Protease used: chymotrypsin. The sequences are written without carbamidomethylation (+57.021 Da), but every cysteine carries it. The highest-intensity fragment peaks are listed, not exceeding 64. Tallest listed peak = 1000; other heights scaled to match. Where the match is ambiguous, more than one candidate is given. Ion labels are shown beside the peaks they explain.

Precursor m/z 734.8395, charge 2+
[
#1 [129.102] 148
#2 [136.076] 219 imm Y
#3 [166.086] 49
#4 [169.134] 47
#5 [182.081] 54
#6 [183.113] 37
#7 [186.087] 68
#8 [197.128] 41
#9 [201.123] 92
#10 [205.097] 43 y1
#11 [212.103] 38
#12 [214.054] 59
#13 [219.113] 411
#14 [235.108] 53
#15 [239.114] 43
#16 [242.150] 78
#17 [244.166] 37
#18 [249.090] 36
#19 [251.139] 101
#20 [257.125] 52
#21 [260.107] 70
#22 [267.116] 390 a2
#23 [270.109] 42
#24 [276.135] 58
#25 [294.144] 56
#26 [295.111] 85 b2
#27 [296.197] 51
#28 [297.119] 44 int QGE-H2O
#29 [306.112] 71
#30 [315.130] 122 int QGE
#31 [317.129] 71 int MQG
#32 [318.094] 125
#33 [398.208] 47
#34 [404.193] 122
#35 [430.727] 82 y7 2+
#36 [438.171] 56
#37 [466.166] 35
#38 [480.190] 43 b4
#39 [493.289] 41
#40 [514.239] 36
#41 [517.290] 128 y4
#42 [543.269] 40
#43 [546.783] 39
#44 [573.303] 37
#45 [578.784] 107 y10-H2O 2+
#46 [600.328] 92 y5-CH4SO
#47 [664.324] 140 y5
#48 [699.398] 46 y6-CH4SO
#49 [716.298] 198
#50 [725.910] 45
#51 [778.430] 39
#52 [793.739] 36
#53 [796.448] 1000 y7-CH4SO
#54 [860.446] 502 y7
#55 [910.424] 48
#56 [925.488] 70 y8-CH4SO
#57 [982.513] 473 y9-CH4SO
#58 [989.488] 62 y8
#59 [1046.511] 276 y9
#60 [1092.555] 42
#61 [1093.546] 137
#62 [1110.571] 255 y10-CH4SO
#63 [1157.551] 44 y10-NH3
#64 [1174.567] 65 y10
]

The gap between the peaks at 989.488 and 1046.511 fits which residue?
Observed 57.023, residue mass 57.021, matched to glycine (G).

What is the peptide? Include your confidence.
YMQGEPVM(ox)GRVW
Est. probability: 99%
Alternative assignments: none

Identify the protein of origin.
Nematode Specific Peptide family (nsph-4.2, G5ECF8), residues 243 to 254 (other genes whose proteins hold it: 2).